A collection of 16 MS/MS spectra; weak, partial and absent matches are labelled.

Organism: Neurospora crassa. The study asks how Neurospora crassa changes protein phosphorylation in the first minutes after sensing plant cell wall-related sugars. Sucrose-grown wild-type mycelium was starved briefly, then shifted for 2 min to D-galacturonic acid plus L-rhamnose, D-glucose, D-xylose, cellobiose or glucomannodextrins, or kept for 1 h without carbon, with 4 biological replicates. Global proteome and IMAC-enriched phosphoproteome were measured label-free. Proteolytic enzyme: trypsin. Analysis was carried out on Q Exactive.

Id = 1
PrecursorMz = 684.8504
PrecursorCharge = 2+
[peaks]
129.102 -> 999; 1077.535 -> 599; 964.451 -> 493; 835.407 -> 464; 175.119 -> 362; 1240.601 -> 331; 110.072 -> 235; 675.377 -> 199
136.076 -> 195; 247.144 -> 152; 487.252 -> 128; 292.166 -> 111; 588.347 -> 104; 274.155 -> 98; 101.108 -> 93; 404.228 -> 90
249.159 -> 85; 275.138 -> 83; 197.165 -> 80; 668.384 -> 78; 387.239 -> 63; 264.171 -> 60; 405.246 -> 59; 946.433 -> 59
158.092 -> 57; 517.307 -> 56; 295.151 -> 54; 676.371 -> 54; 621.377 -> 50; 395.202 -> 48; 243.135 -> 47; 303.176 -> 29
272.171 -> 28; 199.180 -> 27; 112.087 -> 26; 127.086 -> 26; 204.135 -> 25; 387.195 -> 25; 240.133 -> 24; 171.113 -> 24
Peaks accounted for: 175.119: y1, 303.176: y2, 404.228: y3, 517.307: y4, 588.347: y5, 675.377: y6, 835.407: y7, 964.451: y8, 1077.535: y9, 1240.601: y10, 292.166: b2, 405.246: b3, 158.092: y1-NH3, 387.195: y3-NH3, 946.433: y8-H2O, 274.155: b2-H2O, 275.138: b2-NH3, 387.239: b3-H2O, 101.108: a1, 264.171: a2, 243.135: LE internal, 112.087: imm. R-NH3, 136.076: imm. Y
Top hit: KYLEC(cam)SALTQR
Est. probability: 0.99

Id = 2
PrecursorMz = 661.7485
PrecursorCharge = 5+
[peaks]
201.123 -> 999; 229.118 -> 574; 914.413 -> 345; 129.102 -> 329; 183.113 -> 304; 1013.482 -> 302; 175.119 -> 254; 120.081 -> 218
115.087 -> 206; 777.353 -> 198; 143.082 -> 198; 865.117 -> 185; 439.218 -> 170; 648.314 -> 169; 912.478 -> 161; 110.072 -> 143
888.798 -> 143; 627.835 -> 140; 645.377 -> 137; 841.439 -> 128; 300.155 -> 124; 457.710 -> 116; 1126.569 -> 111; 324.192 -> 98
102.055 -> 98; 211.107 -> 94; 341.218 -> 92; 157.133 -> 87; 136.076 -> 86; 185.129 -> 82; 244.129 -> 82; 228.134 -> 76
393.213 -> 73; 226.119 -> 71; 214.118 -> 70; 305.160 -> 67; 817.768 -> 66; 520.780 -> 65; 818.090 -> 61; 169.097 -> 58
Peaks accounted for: 175.119: y1, 648.314: y5, 777.353: y6, 914.413: y7, 457.710: y7++, 1013.482: y8, 1126.569: y9, 627.835: y10++, 817.768: y21+++, 841.439: y22+++, 865.117: y23+++, 888.798: y24+++, 912.478: y25+++, 229.118: b2, 211.107: b2-H2O, 324.192: b3-H2O, 439.218: b4-H2O, 102.055: a1, 201.123: a2, 115.087: AA-CO internal, 143.082: AA internal, 157.133: IA-CO internal, 185.129: IA internal, 214.118: AAA internal, 244.129: DK internal, 300.155: DIA internal, 110.072: imm. H
Top hit: EVLDIAAAAIRPGITTDDLDKIVHEAC(cam)IER
Est. probability: 0.90

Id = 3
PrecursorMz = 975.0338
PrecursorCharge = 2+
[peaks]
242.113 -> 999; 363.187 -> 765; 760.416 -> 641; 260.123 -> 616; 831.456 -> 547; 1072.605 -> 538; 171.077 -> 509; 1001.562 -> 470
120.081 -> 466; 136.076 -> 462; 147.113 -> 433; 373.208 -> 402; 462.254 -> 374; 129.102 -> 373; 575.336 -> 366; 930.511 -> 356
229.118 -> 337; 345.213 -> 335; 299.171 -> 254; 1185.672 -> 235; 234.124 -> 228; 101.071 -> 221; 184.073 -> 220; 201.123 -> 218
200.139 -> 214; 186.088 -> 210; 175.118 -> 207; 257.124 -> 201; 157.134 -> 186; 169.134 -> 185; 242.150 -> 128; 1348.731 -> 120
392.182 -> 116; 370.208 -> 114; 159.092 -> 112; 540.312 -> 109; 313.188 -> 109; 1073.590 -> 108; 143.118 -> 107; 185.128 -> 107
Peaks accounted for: 147.113: y1, 363.187: y3, 462.254: y4, 575.336: y5, 760.416: y7, 831.456: y8, 930.511: y9, 1001.562: y10, 1072.605: y11, 1185.672: y12, 1348.731: y13, 260.123: b3, 373.208: b4, 129.102: y1-H2O, 171.077: b2-H2O, 242.113: b3-H2O, 345.213: a4, 157.134: AI-CO internal, 185.128: AI internal, 186.088: GQ internal, 201.123: VE-CO internal, 229.118: VE internal, 242.150: QL internal, 257.124: AGQ internal, 299.171: GQL internal, 313.188: AAVA internal, 370.208: AGQL internal, 392.182: VEY internal, 101.071: imm. Q, 136.076: imm. Y
Top hit: STAIVEYIAAVAGQLVSEK
Est. probability: 0.99

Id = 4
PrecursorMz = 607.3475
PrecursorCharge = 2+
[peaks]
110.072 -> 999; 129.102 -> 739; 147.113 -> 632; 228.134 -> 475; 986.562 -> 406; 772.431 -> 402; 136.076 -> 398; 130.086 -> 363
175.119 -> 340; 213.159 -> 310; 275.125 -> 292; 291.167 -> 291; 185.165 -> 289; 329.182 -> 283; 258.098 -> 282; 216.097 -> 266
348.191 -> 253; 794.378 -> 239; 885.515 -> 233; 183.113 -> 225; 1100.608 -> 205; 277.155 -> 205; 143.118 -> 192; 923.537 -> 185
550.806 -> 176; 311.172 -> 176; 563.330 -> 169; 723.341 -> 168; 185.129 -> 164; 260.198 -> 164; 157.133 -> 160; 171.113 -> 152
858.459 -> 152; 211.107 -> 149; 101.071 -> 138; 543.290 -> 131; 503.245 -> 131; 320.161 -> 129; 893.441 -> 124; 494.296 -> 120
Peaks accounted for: 147.113: y1, 291.167: y3, 503.245: y5, 772.431: y7, 885.515: y8, 986.562: y9, 1100.608: y10, 550.806: y10++, 228.134: b2, 329.182: b3, 923.537: b8, 129.102: y1-H2O, 130.086: y1-NH3, 211.107: b2-NH3, 311.172: b3-H2O
Top hit: INTLIRPDGSK
Est. probability: 0.99

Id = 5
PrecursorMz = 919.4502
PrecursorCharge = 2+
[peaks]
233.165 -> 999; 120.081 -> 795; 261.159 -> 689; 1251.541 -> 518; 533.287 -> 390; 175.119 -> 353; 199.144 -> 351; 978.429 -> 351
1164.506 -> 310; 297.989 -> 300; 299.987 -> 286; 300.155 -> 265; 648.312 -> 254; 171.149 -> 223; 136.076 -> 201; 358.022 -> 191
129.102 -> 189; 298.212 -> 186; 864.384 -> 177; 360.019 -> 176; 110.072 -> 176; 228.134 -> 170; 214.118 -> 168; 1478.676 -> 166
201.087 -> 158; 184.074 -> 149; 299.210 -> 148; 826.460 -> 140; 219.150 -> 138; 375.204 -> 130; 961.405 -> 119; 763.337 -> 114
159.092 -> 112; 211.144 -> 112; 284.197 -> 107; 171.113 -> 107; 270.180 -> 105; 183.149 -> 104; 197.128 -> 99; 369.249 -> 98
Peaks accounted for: 175.119: y1, 533.287: y4, 648.312: y5, 763.337: y6, 864.384: y7, 978.429: y8, 1164.506: y9, 1251.541: y10, 1478.676: y13, 261.159: b2, 961.405: y8-NH3, 233.165: a2, 171.113: GL internal, 214.118: VGG internal, 228.134: GGL internal, 120.081: imm. F, 159.092: imm. W
Top hit: LFVGGLSWNTDDNMLR
Est. probability: 0.99

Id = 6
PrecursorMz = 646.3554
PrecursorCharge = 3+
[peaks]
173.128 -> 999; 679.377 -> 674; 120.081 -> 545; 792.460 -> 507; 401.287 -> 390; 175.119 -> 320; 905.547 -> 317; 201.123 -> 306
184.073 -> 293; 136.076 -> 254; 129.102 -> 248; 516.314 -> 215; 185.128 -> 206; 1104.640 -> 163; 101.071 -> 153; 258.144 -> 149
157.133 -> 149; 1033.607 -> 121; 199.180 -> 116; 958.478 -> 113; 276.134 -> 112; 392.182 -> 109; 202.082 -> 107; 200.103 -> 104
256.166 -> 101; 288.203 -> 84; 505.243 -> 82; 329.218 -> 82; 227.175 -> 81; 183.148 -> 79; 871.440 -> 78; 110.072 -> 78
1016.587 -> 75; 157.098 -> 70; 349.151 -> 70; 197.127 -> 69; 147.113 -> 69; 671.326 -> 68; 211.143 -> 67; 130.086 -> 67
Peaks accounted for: 175.119: y1, 288.203: y2, 401.287: y3, 516.314: y4, 679.377: y5, 792.460: y6, 905.547: y7, 1033.607: y8, 1104.640: y9, 201.123: b2, 258.144: b3, 173.128: a2, 129.102: GV-CO internal, 157.098: GV internal, 184.073: SN-H2O internal, 199.180: LL-CO internal, 200.103: QA internal, 202.082: SN internal, 227.175: LL internal, 276.134: FQ internal, 349.151: SNF internal, 392.182: LYD internal, 101.071: imm. Q, 120.081: imm. F, 136.076: imm. Y
Top hit: SIGVSNFQAQLLYDLLR
Est. probability: 0.99

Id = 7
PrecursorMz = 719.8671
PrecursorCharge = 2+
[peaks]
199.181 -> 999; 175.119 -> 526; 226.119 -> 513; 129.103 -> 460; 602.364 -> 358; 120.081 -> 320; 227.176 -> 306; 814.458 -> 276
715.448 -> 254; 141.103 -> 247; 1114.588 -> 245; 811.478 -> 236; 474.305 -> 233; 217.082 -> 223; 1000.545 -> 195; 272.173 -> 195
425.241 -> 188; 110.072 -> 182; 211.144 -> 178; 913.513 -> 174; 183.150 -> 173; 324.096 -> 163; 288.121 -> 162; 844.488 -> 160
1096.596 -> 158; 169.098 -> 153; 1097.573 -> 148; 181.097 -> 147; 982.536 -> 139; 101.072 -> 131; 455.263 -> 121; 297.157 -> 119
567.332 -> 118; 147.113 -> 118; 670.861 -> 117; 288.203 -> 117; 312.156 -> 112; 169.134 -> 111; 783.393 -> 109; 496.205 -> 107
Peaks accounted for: 175.119: y1, 288.203: y2, 474.305: y4, 602.364: y5, 715.448: y6, 844.488: y7, 227.176: b2, 913.513: y8-H3PO4, 1000.545: y9-H3PO4, 1114.588: y10-H3PO4, 199.181: a2, 101.072: imm. Q
Top hit: LINSS(ph)EIQSVLR
Est. probability: 0.90
Other candidates: LINS(ph)SEIQSVLR, probability 0.05

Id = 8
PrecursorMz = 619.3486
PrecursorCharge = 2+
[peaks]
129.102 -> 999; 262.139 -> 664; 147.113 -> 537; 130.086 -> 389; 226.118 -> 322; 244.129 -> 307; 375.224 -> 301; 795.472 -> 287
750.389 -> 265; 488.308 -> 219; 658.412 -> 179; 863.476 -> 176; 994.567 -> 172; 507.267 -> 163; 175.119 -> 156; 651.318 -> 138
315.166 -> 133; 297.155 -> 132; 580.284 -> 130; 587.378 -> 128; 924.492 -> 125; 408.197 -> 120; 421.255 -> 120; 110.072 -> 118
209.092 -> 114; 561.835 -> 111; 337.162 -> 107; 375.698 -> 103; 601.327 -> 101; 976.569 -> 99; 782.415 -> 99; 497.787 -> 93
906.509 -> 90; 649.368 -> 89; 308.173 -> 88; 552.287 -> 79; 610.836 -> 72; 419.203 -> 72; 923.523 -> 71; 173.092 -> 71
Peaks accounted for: 147.113: y1, 262.139: y2, 375.224: y3, 488.308: y4, 587.378: y5, 658.412: y6, 795.472: y7, 923.523: y8, 994.567: y9, 497.787: y9++, 561.835: y10++, 244.129: b2, 315.166: b3, 580.284: b5, 651.318: b6, 750.389: b7, 375.698: b7++, 863.476: b8, 129.102: y1-H2O, 130.086: y1-NH3, 906.509: y8-NH3, 226.118: b2-H2O, 297.155: b3-H2O, 552.287: a5, 610.836: prec-NH3++, 308.173: HAV internal, 337.162: AQH internal, 408.197: AQHA internal, 421.255: HAVI internal, 110.072: imm. H
Top hit: DKAQHAVILDK
Est. probability: 0.99

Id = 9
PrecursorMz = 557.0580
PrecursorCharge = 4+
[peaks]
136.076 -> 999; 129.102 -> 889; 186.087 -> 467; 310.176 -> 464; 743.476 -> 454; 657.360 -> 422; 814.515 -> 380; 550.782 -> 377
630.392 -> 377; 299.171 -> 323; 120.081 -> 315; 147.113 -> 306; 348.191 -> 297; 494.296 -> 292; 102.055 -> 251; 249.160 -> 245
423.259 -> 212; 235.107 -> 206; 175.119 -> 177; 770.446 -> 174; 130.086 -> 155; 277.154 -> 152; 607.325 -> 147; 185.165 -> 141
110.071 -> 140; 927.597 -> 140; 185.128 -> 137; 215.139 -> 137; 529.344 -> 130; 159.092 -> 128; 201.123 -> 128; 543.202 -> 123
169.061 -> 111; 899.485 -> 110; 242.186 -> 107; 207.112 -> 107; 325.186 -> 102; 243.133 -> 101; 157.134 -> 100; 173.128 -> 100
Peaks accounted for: 147.113: y1, 310.176: y2, 423.259: y3, 494.296: y4, 657.360: y5, 770.446: y6, 899.485: y7, 242.186: b2, 550.782: b10++, 607.325: b11++, 129.102: y1-H2O, 130.086: y1-NH3, 348.191: IYA internal, 543.202: PSNED internal, 102.055: imm. E, 136.076: imm. Y
Top hit: KLTSKPSNEDLLEIYALYK
Est. probability: 0.99

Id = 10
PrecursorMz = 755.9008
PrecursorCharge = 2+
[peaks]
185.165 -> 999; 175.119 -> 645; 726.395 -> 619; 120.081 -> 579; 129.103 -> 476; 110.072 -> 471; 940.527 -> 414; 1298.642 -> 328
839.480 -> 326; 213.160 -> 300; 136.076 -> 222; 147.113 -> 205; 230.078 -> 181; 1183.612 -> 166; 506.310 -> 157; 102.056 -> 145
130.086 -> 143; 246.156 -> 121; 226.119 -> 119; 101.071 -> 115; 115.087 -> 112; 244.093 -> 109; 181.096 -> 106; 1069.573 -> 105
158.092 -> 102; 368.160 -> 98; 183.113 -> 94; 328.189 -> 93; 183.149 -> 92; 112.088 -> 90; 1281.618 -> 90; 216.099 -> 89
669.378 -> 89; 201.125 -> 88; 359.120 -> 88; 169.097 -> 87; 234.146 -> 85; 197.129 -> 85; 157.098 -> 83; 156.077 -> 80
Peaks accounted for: 175.119: y1, 246.156: y2, 506.310: y4, 669.378: y5, 726.395: y6, 839.480: y7, 940.527: y8, 1069.573: y9, 1183.612: y10, 1298.642: y11, 213.160: b2, 328.189: b3, 158.092: y1-NH3, 1281.618: y11-NH3, 185.165: a2, 216.099: NE-CO internal, 230.078: DN internal, 244.093: NE internal, 359.120: DNE internal, 368.160: GYF internal, 102.056: imm. E, 112.088: imm. R-NH3, 120.081: imm. F, 136.076: imm. Y
Top hit: IVDNETLGYFLAR
Est. probability: 0.99

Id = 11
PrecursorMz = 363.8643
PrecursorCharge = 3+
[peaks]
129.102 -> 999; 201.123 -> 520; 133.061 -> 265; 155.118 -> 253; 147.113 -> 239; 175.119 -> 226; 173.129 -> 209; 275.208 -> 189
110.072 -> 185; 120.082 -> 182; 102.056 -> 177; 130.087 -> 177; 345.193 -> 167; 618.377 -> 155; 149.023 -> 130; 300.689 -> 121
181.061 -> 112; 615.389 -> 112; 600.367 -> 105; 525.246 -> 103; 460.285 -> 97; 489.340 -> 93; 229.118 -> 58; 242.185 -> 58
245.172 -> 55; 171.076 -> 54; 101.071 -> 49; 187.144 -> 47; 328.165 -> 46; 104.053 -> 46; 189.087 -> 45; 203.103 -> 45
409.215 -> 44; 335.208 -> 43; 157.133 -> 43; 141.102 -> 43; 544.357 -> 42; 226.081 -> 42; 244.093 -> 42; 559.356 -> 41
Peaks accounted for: 147.113: y1, 275.208: y2, 489.340: y4, 245.172: y4++, 618.377: y5, 244.093: b2, 129.102: y1-H2O, 130.087: y1-NH3, 600.367: y5-H2O, 300.689: y5-H2O++, 226.081: b2-H2O, 101.071: imm. Q, 102.056: imm. E
Top hit: DQDIETLKK
Est. probability: 0.99

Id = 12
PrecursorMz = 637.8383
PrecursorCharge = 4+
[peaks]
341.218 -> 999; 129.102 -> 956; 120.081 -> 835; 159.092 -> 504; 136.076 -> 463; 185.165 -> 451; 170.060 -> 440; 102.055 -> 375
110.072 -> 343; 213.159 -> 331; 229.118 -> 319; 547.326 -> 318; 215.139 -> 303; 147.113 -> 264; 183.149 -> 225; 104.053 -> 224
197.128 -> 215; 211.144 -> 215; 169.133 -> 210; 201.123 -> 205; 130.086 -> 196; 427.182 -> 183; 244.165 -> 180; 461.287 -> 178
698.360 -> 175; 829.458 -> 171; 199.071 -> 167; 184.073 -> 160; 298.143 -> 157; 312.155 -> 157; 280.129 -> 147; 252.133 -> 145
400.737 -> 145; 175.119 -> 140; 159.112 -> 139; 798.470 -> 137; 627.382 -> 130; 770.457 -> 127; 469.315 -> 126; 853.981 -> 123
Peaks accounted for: 147.113: y1, 244.165: y2, 341.218: y3, 469.315: y4, 770.457: y7, 129.102: y1-H2O, 130.086: y1-NH3, 199.071: b2-H2O, 298.143: b3-H2O, 427.182: b4-H2O, 102.055: a1, 461.287: PLLH internal, 104.053: imm. M, 110.072: imm. H, 136.076: imm. Y
Top hit: ESVELPLLHPELYEEMGIKPPK
Est. probability: 0.60

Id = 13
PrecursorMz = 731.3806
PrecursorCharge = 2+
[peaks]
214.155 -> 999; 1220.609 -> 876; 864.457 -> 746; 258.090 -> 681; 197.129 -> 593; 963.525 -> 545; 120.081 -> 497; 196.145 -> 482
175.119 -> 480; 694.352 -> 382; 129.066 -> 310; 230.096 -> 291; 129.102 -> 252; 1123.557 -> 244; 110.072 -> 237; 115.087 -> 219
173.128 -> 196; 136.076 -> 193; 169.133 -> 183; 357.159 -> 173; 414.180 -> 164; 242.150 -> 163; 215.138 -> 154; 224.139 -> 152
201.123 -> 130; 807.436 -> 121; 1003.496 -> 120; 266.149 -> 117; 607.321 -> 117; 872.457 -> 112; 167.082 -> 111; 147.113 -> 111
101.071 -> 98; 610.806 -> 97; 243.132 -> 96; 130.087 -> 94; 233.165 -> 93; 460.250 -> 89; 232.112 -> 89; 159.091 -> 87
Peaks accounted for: 175.119: y1, 460.250: y4, 607.321: y5, 694.352: y6, 807.436: y7, 864.457: y8, 963.525: y9, 1123.557: y10, 1220.609: y11, 610.806: y11++, 242.150: b2, 224.139: b2-H2O, 101.071: a1, 214.155: a2, 173.128: IS-CO internal, 201.123: IS internal, 230.096: PC(cam)-CO internal, 258.090: PC(cam) internal, 357.159: PC(cam)V internal, 414.180: PC(cam)VG internal, 120.081: imm. F
Top hit: QIPC(cam)VGISFGIDR
Est. probability: 0.99

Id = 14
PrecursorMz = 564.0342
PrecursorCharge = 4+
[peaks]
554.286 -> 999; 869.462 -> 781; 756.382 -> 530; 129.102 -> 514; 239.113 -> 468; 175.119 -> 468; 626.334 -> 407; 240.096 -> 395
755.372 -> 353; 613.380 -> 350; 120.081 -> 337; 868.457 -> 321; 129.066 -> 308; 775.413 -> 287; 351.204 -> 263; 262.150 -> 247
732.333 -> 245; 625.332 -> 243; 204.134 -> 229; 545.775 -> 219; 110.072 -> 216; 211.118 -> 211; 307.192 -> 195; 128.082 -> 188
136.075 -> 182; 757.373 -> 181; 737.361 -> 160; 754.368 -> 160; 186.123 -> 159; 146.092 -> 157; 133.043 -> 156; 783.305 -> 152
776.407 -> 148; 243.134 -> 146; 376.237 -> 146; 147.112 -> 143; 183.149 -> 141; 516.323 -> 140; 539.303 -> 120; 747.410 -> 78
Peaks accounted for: 175.119: y1, 516.323: y4, 613.380: y5, 307.192: y5++, 110.072: imm. H, 133.043: imm. C(cam)
Top hit: KLEDLC(cam)PSTHNMDVPNVKR
Est. probability: 0.60

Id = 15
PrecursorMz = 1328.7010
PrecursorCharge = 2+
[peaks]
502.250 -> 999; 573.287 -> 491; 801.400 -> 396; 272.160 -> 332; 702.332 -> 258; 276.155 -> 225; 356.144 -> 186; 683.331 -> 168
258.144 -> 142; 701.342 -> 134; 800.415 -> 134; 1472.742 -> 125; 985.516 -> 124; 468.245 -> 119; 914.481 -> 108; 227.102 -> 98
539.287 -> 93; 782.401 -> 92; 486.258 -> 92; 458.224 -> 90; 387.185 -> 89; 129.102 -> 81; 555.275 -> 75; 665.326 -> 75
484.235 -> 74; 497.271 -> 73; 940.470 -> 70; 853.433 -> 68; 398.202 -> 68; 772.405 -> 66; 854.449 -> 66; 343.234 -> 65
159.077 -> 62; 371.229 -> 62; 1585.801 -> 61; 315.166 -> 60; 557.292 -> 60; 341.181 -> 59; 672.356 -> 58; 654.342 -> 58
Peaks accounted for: 276.155: y2, 502.250: y4, 573.287: y5, 702.332: y6, 801.400: y7, 914.481: y8, 985.516: y9, 1472.742: y14, 159.077: b2, 272.160: b3, 371.229: b4, 486.258: b5, 557.292: b6, 701.342: b8, 800.415: b9, 129.102: y1-H2O, 258.144: y2-H2O, 387.185: y3-H2O, 484.235: y4-H2O, 555.275: y5-H2O, 468.245: b5-H2O, 539.287: b6-H2O, 683.331: b8-H2O, 782.401: b9-H2O, 853.433: b10-H2O, 940.470: b11-H2O, 343.234: a4, 227.102: PE internal, 315.166: ASGV internal, 356.144: PEE internal
Top hit: TGLVDASGVASLLGTTEVAIVEAPEEK
Est. probability: 0.99

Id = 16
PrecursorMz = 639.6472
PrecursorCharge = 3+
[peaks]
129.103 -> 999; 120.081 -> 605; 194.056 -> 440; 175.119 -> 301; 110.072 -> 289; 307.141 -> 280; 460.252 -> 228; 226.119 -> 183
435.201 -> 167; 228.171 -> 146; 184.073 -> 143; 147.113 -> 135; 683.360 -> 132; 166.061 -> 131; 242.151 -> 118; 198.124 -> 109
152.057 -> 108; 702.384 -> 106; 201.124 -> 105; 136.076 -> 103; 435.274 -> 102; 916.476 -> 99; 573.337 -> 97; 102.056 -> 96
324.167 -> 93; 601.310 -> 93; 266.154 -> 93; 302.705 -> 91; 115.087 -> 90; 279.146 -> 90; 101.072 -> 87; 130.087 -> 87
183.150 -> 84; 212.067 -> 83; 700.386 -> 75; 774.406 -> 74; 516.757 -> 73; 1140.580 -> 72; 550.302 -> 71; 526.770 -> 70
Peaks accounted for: 175.119: y1, 460.252: y4, 573.337: y5, 702.384: y6, 916.476: y8, 228.171: b2, 101.072: imm. Q, 102.056: imm. E, 110.072: imm. H
Top hit: VKS(ph)PVSGHQDVEIPTSR with an M+1 precursor
Est. probability: 0.85